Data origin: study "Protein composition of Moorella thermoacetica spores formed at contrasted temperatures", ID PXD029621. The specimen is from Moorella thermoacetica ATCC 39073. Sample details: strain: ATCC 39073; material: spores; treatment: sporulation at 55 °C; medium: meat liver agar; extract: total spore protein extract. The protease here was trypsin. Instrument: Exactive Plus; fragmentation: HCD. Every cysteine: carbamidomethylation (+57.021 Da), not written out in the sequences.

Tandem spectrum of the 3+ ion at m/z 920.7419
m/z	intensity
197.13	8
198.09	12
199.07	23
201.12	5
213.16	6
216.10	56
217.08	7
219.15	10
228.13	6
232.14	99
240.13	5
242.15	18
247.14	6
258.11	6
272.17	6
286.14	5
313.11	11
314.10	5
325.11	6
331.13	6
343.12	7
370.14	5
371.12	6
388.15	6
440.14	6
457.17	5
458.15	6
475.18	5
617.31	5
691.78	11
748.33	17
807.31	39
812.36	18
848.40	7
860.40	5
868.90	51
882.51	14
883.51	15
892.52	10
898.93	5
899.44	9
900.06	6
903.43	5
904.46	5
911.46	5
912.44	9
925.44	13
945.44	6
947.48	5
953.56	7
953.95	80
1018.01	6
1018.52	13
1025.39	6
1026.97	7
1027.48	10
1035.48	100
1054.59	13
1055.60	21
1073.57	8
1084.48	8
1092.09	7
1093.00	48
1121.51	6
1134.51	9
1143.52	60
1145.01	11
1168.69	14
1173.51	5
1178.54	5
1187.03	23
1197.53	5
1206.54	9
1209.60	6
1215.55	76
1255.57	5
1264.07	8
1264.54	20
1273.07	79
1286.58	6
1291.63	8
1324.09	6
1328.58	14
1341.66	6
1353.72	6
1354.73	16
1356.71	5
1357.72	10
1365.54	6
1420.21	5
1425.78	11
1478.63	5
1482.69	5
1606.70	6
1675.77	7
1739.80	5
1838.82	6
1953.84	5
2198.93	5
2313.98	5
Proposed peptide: NTDGSTDYGILQINSRW(diox)WCNDGR
Posterior probability: 85%
Mods: dioxidation on W17
Chemical formula: C115H170N36O42S
Calculated monoisotopic mass: 2759.1994 Da
Mass error: +1.6 ppm
Intensity explained: 68%
Bond coverage: 15 of 22
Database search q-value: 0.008
Observed mass: 2759.204 Da
Peak identities:
  1035.48 y16++
  232.14 y2+
  953.95 y15++
  1273.07 y21++
  1215.55 y20++
  1143.52 y18++
  216.10 b2+
  868.90 y13++
  1093.00 y17++
  807.31 y6+
  199.07 b2-NH3+
  1187.03 y19++
  1264.54 y21-NH3++
  812.36 y12++
  242.15 LQ internal
  748.33 y11++
  925.44 y14++
  198.09 b2-H2O+
  691.78 y10++
  313.11 b3-H2O+
  1027.48 y16-NH3++ M+1
  1134.51 y18-H2O++
  1206.54 y20-H2O++
  1084.48 y17-NH3++
  217.08 TD internal
  1026.97 y16-NH3++
  371.12 b4-NH3+
  331.13 b3+
  388.15 b4+
  228.13 IN internal
  945.44 y15-NH3++
  458.15 b5-NH3+
  1365.54 y10-NH3+
  1025.39 y7+
  475.18 b5+
  457.17 b5-H2O+
  370.14 b4-H2O+
  314.10 b3-NH3+